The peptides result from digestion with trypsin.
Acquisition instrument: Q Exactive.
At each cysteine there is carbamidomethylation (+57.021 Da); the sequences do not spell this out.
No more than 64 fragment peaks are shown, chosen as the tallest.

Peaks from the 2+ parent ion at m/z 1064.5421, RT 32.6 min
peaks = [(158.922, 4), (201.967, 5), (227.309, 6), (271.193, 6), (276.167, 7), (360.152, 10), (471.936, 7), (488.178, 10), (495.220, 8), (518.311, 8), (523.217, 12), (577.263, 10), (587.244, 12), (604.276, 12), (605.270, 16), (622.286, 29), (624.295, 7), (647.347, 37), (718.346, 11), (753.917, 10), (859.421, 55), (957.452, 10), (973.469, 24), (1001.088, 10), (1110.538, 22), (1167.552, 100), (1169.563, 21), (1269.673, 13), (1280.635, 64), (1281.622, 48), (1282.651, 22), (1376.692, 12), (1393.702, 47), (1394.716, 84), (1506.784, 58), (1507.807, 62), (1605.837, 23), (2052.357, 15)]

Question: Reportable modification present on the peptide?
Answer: No, nothing to report.

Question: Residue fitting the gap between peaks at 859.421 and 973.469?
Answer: The gap equals 114.048 and corresponds to asparagine (N), which has a residue mass of 114.043.

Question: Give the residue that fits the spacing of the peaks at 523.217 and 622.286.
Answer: The difference is 99.069, which corresponds to valine (V), residue mass 99.068.

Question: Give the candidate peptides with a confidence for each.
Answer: TSGNYVIIIGHNPDENKTR (99%)

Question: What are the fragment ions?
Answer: y2 = 276.167, b4 = 360.152, a5 = 495.220, y4 = 518.311, b5 = 523.217, b6-H2O = 604.276, b6 = 622.286, y5 = 647.347, b7-NH3 = 718.346, y13^2 = 753.917, y7 = 859.421, y8 = 973.469, y9 = 1110.538, y10 = 1167.552, b12 = 1269.673, y11 = 1280.635, y12-NH3 = 1376.692, y12 = 1393.702, y13 = 1506.784

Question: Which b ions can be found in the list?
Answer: b4, b5, b6 and b12.

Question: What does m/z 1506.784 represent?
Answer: The peak at m/z 1506.784 belongs to y13, i.e. the last 13 residues (IIIGHNPDENKTR), charge 1+.

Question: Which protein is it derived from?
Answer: Large ribosomal subunit protein uL2 (RPL2, A0A1D8PF08), residues 129 to 147.

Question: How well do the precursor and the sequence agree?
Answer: The error is -0.6 ppm, given a calculated m/z of 1064.5427.